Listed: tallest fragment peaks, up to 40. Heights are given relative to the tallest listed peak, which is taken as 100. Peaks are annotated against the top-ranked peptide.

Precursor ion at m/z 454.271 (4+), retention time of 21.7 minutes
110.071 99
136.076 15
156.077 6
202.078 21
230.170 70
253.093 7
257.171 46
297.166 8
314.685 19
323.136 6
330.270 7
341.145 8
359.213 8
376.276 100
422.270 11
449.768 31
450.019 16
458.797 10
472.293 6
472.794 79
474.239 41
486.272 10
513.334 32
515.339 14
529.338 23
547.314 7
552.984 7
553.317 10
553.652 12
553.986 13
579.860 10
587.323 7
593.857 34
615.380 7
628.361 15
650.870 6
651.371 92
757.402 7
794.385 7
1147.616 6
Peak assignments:
  376.276 y1 +K(tmt)
  513.334 y2 +H
  257.171 y2^2
  628.361 y3 +D
  314.685 y3^2
  757.402 y4 +E
  359.213 b1 +(tmt)-E
  474.239 b2 +D
  587.323 b3 +I
  472.794 b4^2 +K(tmt)
  529.338 b5^2 +L
  593.857 b6^2 +E
  651.371 b7^2 +D
  449.768 prec-H2O^4
  450.019 prec-NH3^4
  253.093 internal-DH
  110.071 imm(H)
  230.170 intact tag
Putative peptide: (tmt)-EDIK(tmt)LEDHK(tmt) (firm)
Backbone bonds with an ion: 8 of 8
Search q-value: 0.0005
Observed mass: 1813.055 Da
Residues the ladder does not order: none

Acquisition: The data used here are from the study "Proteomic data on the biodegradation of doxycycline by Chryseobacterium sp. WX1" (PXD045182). The sample was obtained from Chryseobacterium sp. P567. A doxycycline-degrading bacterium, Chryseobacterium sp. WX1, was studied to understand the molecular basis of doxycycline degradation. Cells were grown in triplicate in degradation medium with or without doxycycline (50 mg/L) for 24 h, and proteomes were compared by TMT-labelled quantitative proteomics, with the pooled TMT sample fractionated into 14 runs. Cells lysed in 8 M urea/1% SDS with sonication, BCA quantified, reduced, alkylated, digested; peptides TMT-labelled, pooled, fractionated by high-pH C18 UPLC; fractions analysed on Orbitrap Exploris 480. The sample: strain: WX1; material: cells; time: 24 h; medium: doxycycline degradation medium. The peptides result from digestion with trypsin. Mass spectrometer Orbitrap Exploris 480, fragmentation HCD.